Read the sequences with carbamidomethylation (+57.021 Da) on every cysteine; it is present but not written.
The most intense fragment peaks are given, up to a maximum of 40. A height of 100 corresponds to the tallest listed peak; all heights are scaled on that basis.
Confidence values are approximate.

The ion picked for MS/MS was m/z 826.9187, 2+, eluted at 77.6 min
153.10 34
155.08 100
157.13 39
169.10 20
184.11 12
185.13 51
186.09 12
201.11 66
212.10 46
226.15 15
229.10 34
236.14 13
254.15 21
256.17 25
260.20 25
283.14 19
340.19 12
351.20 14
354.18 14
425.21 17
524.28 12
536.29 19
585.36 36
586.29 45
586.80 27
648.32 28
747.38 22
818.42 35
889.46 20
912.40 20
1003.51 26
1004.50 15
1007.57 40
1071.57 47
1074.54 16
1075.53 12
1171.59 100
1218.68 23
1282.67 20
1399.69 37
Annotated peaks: y2+ +LK at 260.20; y6+ at 648.32; y7+ +V at 747.38; y8+ +A at 818.42; y9+ +A at 889.46; y10+ +N at 1003.51; y11+ +A at 1074.54; y12+ +P at 1171.59; y12++ at 586.29; y14+ +PM at 1399.69; b2+ +GP at 155.08; b3+ +V at 254.15; b4+ +P at 351.20; b3-H2O+ at 236.14; b12-NH3+ at 1075.53; a3+ at 226.15; PA internal at 169.10; AN internal at 186.09; PM-CO internal at 201.11; PM internal at 229.10; PAN internal at 283.14; PANA internal at 354.18; PANAA internal at 425.21; PANAAV internal at 524.28
Interpretation: GPVPMPANAAVSDADLK [very strong, 99%]
Modifications: none
Elemental formula: C71H117N19O24S
Calculated monoisotopic mass: 1651.8240 Da
Error: -0.7 ppm
Bonds covered: 11 of 16
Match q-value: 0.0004
Protein's organism: Cupriavidus metallidurans
Peptide ends: one end was not made by the enzyme
Residues the ladder does not order: G1-P2, S12-D15, L16-K17

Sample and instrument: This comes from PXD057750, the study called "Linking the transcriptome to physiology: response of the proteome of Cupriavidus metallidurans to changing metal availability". Source species: Cupriavidus metallidurans CH34. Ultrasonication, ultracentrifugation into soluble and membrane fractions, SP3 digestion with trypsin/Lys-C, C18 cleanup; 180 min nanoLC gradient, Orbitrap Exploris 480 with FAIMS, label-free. Sample conditions: medium: Tris-buffered mineral salt medium with sodium gluconate. Proteolysis: trypsin. The measurements used Orbitrap Exploris 480 as the mass spectrometer and HCD for fragmentation.